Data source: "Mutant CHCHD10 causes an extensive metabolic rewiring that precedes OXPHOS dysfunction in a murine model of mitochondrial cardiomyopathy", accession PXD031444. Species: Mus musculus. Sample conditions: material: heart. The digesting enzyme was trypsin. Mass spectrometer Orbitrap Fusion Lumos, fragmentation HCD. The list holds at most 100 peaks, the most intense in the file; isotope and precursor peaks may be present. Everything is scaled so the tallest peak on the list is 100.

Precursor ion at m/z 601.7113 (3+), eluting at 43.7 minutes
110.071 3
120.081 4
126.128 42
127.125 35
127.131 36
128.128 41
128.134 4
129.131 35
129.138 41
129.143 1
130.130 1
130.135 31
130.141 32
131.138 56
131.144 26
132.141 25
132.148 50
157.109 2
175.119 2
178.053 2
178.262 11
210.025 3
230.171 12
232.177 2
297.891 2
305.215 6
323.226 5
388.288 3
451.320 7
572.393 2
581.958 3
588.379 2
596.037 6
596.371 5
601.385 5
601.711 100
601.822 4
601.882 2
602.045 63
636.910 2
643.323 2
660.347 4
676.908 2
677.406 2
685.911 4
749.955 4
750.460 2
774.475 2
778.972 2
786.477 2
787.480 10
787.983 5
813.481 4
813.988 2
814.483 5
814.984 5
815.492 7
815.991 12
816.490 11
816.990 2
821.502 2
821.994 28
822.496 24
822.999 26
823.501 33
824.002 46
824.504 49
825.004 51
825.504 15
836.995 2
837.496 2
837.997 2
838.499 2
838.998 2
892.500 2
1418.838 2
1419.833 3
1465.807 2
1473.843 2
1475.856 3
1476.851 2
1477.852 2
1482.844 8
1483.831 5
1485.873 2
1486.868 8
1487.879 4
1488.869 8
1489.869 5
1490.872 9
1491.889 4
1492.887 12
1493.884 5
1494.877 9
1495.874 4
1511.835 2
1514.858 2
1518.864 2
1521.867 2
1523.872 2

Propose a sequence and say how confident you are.
1. RVFQEFIK(tmtpro)K(tmtpro), probability 99%

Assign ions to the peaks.
451.320 y1, 572.393 y4^2, 636.910 y5^2, 774.475 y7^2, 824.002 y8^2, 660.347 b5, 676.908 b8^2, 815.492 y8-NH3^2, 120.081 b2-NH3^2, 643.323 b5-NH3, 596.037 p-NH3^3, 601.711 p^3, 305.215 tag ion, 126.128 reporter, 127.125 reporter, 127.131 reporter, 128.128 reporter, 128.134 reporter, 129.131 reporter, 129.138 reporter, 129.143 reporter, 130.130 reporter, 130.135 reporter, 130.141 reporter, 131.138 reporter, 131.144 reporter, 132.141 reporter, 132.148 reporter, 596.371 p-NH3^3 iso1, 602.045 p^3 iso1, 677.406 b8^2 iso1, 815.991 y8-NH3^2 iso1, 816.490 y8-NH3^2 iso2, 816.990 y8-NH3^2 iso3, 824.504 y8^2 iso1, 825.004 y8^2 iso2, 825.504 y8^2 iso3

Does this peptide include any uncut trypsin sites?
2, on the C-terminal side of R1 and K8.